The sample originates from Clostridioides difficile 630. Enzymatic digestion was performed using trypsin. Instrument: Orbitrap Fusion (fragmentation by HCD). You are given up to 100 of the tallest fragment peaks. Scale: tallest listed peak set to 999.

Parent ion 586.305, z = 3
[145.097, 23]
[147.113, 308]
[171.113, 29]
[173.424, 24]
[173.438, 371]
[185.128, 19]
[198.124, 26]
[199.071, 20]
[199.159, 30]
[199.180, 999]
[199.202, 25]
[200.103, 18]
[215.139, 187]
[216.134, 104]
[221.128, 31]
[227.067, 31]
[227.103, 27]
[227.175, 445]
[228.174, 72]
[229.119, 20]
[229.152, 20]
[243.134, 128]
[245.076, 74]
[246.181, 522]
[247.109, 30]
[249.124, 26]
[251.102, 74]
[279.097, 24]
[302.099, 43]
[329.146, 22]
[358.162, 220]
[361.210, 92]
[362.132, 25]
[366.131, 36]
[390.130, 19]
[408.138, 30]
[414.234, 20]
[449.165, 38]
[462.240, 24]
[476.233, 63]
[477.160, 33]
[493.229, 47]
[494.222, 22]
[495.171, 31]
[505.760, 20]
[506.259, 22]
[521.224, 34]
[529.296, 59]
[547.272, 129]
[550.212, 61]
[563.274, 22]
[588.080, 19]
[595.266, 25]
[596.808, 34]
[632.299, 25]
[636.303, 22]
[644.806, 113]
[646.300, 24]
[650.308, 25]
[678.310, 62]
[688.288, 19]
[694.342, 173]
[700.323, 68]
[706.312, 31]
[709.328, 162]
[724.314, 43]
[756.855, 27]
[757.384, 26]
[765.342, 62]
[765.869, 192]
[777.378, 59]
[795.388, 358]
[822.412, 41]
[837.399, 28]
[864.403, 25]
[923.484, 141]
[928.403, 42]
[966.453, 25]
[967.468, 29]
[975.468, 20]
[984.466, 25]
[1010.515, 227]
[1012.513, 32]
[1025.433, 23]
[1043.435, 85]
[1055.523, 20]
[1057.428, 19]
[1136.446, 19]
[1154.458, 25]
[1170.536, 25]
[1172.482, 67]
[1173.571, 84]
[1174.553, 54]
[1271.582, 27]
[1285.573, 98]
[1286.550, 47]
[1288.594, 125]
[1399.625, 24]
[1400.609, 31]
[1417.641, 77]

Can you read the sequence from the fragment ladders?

The uncharged mass of the precursor at m/z 586.305 (3+) is 1755.893 Da.

y series, read from the C-terminus, starting from water plus a proton (19.018):
y1 147.113: +128.095 = K
y2 246.181: +99.068 = V
y3 361.210: +115.029 = D
y4 476.233: +115.023 = D
y5 547.272: +71.039 = A
y6 694.342: +147.070 = F
y7 795.388: +101.046 = T
y8 923.484: +128.096 = K
y9 1010.515: +87.031 = S
y10 1173.571: +163.056 = Y
y11 1288.594: +115.023 = D
y12 1417.641: +129.047 = E
Remainder from the last y ion to MH+: 339.26 = a gap, left open

Result: {339.26}EDYSKTFADDVK, incomplete where a mass is shown.

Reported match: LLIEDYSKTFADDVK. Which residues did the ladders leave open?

339.26 Da is LLI, whose residues add up to 339.252.
The peptide's calculated mass is 1755.893 Da.

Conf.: 99%
Peak annotations: 199.180 = a(2) | 246.181 = y(2) | 227.175 = b(2) | 795.388 = y(7) | 147.113 = y(1) | 1010.515 = y(9) | 358.162 = internal-IED | 765.869 = y(13)^2+ | 215.139 = internal-IE-CO | 694.342 = y(6) | 709.328 = y(12)^2+ | 923.484 = y(8) | 547.272 = y(5) | 243.134 = internal-IE | 1288.594 = y(11) | 644.806 = y(11)^2+ | 216.134 = internal-SK | 361.210 = y(3) | 1173.571 = y(10) | 1417.641 = y(12) | 245.076 = internal-ED | 251.102 = internal-YS | 700.323 = y(12)-H2O^2+ | 476.233 = y(4) | 777.378 = y(7)-H2O | 302.099 = internal-ADD | 822.412 = y(14)^2+ | 449.165 = internal-FADD | 366.131 = internal-DYS | 521.224 = internal-IEDY | 227.067 = internal-ED-H2O | 495.171 = internal-EDYS | 221.128 = internal-TF-CO | 1400.609 = y(12)-NH3 | 408.138 = internal-EDY | 1271.582 = y(11)-NH3 | 198.124 = internal-SK-H2O | 249.124 = internal-TF | 1399.625 = y(12)-H2O | 279.097 = internal-DY | 494.222 = internal-DYSK | 506.259 = y(9)^2+ isotope | 229.152 = y(2)-NH3 | 505.760 = y(9)^2+ | 390.130 = internal-EDY-H2O